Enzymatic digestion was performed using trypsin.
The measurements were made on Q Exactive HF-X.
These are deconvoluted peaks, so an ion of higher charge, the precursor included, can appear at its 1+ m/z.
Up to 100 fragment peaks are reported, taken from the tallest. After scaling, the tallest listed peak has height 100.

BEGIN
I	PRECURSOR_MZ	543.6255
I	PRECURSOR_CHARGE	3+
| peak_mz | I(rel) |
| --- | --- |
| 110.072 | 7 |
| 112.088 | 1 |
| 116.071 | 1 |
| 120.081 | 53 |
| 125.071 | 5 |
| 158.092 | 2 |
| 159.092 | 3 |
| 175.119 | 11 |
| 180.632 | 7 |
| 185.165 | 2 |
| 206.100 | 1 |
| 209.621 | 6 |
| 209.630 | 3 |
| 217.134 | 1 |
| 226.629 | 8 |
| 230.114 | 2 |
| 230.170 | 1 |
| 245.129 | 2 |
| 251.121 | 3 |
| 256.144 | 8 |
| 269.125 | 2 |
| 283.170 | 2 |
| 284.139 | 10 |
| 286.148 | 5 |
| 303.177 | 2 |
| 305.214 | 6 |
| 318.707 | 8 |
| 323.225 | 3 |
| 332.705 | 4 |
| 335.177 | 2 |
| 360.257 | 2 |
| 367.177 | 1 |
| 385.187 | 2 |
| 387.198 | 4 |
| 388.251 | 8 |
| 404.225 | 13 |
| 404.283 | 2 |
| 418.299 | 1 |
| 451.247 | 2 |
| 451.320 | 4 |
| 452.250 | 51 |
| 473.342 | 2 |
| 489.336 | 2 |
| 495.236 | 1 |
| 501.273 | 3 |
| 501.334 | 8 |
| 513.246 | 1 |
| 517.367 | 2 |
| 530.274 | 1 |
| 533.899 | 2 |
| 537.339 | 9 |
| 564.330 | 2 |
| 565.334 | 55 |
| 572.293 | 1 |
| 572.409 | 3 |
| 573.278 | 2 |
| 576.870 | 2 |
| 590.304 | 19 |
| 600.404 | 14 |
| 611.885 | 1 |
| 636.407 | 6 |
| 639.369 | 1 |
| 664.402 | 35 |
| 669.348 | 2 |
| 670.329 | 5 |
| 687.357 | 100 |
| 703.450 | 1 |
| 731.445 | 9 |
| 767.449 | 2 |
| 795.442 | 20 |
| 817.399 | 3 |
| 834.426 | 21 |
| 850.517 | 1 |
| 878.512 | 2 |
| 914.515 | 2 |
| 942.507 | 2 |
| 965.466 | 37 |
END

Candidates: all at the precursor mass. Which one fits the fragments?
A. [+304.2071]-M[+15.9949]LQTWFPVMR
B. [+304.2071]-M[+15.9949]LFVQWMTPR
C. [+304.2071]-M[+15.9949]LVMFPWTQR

Choice C ([+304.2071]-M[+15.9949]LVMFPWTQR).

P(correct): 99%
Identified fragments: imm. R-NH3 = 112.088 | imm. F = 120.081 | y1-NH3 = 158.092 | imm. W = 159.092 | y1 = 175.119 | internal FP-CO = 217.134 | internal TQ = 230.114 | internal FP = 245.129 | internal PW-CO = 256.144 | internal PW = 284.139 | y2-NH3 = 286.148 | y2 = 303.177 | cleaved tag = 305.214 | y5-H2O^2+ = 335.177 | internal PWT-H2O = 367.177 | internal PWT = 385.187 | y3-NH3 = 387.198 | y3 = 404.225 | b1 = 452.250 | b2-CH4SO = 501.334 | internal PWTQ = 513.246 | a2 = 537.339 | b2 = 565.334 | y4-H2O = 572.293 | y4-NH3 = 573.278 | y4 = 590.304 | b3-CH4SO = 600.404 | a3 = 636.407 | b3 = 664.402 | y5-H2O = 669.348 | y5-NH3 = 670.329 | y5 = 687.357 | b4-CH4SO = 731.445 | a4 = 767.449 | b4 = 795.442 | y6-NH3 = 817.399 | y6 = 834.426 | b5-CH4SO = 878.512 | a5 = 914.515 | b5 = 942.507 | y7 = 965.466